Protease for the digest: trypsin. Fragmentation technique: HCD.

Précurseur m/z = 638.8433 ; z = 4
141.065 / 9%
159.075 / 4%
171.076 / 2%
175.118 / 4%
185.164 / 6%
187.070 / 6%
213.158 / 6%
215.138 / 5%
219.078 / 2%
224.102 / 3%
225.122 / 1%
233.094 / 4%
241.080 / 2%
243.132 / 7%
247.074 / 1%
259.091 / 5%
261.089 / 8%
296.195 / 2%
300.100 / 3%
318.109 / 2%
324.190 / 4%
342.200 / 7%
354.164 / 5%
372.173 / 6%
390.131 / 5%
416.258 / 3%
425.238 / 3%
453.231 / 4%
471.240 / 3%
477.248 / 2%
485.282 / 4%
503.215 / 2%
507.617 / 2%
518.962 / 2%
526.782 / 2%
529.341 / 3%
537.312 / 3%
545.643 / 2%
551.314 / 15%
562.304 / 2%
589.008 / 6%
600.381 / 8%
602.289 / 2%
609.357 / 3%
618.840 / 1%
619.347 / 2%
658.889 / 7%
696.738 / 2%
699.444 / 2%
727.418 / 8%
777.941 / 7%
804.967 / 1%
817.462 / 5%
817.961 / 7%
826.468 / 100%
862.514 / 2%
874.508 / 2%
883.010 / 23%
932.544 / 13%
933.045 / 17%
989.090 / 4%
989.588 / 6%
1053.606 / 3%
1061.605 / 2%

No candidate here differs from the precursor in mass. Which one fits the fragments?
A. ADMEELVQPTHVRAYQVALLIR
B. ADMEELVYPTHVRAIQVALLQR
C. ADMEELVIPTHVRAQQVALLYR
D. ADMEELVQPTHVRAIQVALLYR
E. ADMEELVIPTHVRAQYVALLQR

Option E: ADMEELVIPTHVRAQYVALLQR.

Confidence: 0.99
Identified fragments: y1 = 175.118, y3 = 416.258, y4 = 529.341, y5 = 600.381, y6 = 699.444, y7 = 862.514, y9 = 1061.605, y10++ = 609.357, y11++ = 658.889, y12++ = 727.418, y12+++ = 485.282, y13++ = 777.941, y13+++ = 518.962, y14++ = 826.468, y14+++ = 551.314, y15++ = 883.010, y15+++ = 589.008, y16++ = 932.544, y17++ = 989.090, y18++ = 1053.606, b2 = 187.070, b3 = 318.109, y14-H2O++ = 817.462, y14-NH3++ = 817.961, b3-H2O = 300.100, a2 = 159.075, int LV-CO = 185.164, int LV = 213.158, int EL-CO = 215.138, int DM-CO = 219.078, int EL-H2O = 225.122, int ME-CO = 233.094, int EE-H2O = 241.080, int EL = 243.132, int DM = 247.074, int EE = 259.091, int ME = 261.089, int ELV-H2O = 324.190, int ELV = 342.200, int EEL-H2O = 354.164, int EEL = 372.173, int MEE = 390.131, int EELV = 471.240, int MEEL = 503.215, y16++ isotope = 933.045, y17++ isotope = 989.588